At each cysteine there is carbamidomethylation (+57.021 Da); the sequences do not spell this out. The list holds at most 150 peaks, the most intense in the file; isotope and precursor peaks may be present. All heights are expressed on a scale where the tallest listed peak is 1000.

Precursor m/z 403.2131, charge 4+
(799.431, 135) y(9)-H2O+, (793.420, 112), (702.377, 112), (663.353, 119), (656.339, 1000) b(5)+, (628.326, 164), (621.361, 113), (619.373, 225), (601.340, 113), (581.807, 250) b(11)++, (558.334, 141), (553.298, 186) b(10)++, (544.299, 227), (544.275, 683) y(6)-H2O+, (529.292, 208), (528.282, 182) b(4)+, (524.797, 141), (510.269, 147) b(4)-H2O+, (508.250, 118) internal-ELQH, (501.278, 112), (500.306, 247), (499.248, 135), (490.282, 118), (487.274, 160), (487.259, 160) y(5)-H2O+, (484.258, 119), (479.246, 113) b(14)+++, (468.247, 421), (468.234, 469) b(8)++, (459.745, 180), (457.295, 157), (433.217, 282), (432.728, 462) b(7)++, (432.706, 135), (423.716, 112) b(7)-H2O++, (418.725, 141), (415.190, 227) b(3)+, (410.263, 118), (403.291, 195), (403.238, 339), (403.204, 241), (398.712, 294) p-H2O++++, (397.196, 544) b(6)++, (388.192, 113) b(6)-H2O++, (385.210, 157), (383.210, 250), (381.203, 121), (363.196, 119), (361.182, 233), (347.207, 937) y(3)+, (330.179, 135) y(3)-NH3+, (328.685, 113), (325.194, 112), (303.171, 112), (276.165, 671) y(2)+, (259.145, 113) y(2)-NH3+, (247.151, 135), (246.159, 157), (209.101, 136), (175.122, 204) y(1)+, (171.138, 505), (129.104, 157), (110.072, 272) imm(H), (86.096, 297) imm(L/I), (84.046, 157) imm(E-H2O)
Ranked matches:
* ERELQHAALGGTATR (0.99)
PTMs: none | Precursor error: -6.2 ppm | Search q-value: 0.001 | Order taken from the database: E1-E3, L9-G10

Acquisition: Sample source (organism): Homo sapiens. Proteolysis: trypsin. The experiment used TripleTOF 5600 as its mass spectrometer.